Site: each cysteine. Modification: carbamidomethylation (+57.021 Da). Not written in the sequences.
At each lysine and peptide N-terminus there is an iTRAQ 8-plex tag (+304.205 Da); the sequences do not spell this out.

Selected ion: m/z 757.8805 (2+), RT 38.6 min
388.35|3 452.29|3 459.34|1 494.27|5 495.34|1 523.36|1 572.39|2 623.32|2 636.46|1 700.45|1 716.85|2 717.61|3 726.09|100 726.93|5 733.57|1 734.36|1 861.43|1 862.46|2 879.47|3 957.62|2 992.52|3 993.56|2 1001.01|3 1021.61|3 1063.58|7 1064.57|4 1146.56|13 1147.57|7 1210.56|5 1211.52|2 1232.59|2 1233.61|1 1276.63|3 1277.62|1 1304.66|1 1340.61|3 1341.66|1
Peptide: M[Oxidation]ALQQEGFDR
Estimated confidence: strong, 90%
Chemical formula: C57[13C]7H103N18[15N]O21S
Precursor mass error: -2.5 ppm
Explained intensity: 16%
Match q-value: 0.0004
Protein match: Neuroendocrine convertase 2 (Pcsk2, P28841)
Measured neutral mass: 1513.746 Da
Residues the ladder does not order: Q4-E6, G7-D9
Peak assignments: 1063.58 y9 | 494.27 y4 | 1064.57 y9 isotope | 992.52 y8 | 879.47 y7 | 452.29 b1 | 1340.61 b9 | 1021.61 b6 | 1341.66 b9 isotope | 861.43 y7-H2O | 523.36 b2

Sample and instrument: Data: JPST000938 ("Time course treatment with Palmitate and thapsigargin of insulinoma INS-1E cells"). The specimen is from Rattus rattus. Sample conditions: material: INS-1E insulinoma cells; strain: INS-1E. Protease used: trypsin. Tandem mass spectra were obtained on LTQ Orbitrap Velos by means of CID fragmentation. Fragments were measured at unit resolution, so match them within 0.5 m/z.